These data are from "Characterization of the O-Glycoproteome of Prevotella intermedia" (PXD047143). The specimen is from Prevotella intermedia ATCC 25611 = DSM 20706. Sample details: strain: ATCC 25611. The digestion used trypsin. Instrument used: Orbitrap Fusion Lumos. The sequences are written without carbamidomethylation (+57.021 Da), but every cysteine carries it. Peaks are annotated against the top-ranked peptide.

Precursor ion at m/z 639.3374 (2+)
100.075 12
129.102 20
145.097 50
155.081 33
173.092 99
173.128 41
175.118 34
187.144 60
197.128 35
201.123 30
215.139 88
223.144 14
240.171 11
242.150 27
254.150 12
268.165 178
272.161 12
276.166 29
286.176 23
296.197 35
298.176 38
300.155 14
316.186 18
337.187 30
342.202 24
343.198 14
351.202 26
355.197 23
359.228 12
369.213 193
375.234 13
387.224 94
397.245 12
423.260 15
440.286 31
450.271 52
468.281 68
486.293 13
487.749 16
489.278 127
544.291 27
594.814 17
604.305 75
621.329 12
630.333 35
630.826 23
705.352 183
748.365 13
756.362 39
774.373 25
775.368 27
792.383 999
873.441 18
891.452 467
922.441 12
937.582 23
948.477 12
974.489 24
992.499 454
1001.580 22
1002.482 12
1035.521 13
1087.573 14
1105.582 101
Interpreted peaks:
175.118	y1
276.166	y2
375.234	y3
489.278	y4
604.305	y5
705.352	y6
792.383	y7
891.452	y8
992.499	y9
1105.582	y10
173.092	b2
286.176	b3
387.224	b4
486.293	b5
774.373	y7-H2O
873.441	y8-H2O
974.489	y9-H2O
487.749	y9-H2O++
1087.573	y10-H2O
544.291	y10-H2O++
594.814	y11-H2O++
155.081	b2-H2O
268.165	b3-H2O
369.213	b4-H2O
468.281	b5-H2O
145.097	a2
359.228	a4
630.333	precursor-H2O++
630.826	precursor-NH3++
173.128	int. TV-CO
187.144	int. TL-CO
197.128	int. TL-H2O
201.123	int. TV
215.139	int. TL
298.176	int. TLT-H2O
316.186	int. TLT
Best candidate: ATLTVSTDNVTR [0.99]
Calculated mass: 1276.6623 Da; Error: -1.6 ppm; Explained intensity: 87%; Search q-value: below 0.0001; Residues the ladder does not order: A1-T2